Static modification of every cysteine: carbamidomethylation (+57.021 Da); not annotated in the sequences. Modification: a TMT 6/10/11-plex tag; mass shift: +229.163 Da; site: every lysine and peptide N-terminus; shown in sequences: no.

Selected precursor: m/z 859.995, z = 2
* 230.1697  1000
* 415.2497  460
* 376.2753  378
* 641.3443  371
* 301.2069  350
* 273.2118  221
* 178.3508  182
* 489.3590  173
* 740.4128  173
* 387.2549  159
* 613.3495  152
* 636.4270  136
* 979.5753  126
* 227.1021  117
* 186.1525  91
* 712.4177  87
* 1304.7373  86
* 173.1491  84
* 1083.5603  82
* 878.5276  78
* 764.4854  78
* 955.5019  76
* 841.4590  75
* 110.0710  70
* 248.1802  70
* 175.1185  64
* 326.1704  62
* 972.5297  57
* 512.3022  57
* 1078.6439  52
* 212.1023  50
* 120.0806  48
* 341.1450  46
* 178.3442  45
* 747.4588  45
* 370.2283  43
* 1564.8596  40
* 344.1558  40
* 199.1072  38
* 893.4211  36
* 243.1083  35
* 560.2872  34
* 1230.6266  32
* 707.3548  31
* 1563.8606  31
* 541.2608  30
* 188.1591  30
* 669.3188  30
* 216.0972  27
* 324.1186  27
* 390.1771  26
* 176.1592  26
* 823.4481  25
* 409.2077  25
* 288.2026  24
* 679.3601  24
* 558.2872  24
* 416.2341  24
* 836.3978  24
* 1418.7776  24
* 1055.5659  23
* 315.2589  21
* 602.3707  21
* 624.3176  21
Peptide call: ANPEVTNQFLK
P(correct): 99%
Modified residues: only the fixed ones | Elemental formula: C72[13C]8H129N17[15N]2O22 | Cleavages seen: 10 of 10 | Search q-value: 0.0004 | Cleavage: one end was not made by the enzyme | Order taken from the database: none
Peak identities: 376.2753 y1 +K, 489.3590 y2 +L, 636.4270 y3 +F, 764.4854 y4 +Q, 878.5276 y5 +N, 979.5753 y6 +T, 1078.6439 y7 +V, 1304.7373 y9 +PE, 1418.7776 y10 +N, 301.2069 b1 +A, 415.2497 b2 +N, 512.3022 b3 +P, 641.3443 b4 +E, 740.4128 b5 +V, 841.4590 b6 +T, 955.5019 b7 +N, 1083.5603 b8 +Q, 1230.6266 b9 +F, 747.4588 y4-NH3, 624.3176 b4-NH3, 823.4481 b6-H2O, 273.2118 a1, 387.2549 a2, 613.3495 a4, 712.4177 a5, 1055.5659 a8, 199.1072 internal PE-CO, 212.1023 internal NP, 216.0972 internal TN, 227.1021 internal PE, 243.1083 internal NQ, 326.1704 internal PEV, 341.1450 internal NPE, 344.1558 internal TNQ, 390.1771 internal NQF, 541.2608 internal PEVTN, 669.3188 internal PEVTNQ, 120.0806 imm F, 230.1697 intact tag

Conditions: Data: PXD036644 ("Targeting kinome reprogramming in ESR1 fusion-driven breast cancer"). Organisms in this study: Homo sapiens and Mus musculus. The sample: material: patient-derived xenograft tumor; clinical group: ER-positive breast cancer; fraction: 05. Proteolytic enzyme: trypsin. Instrument: LTQ Orbitrap, HCD.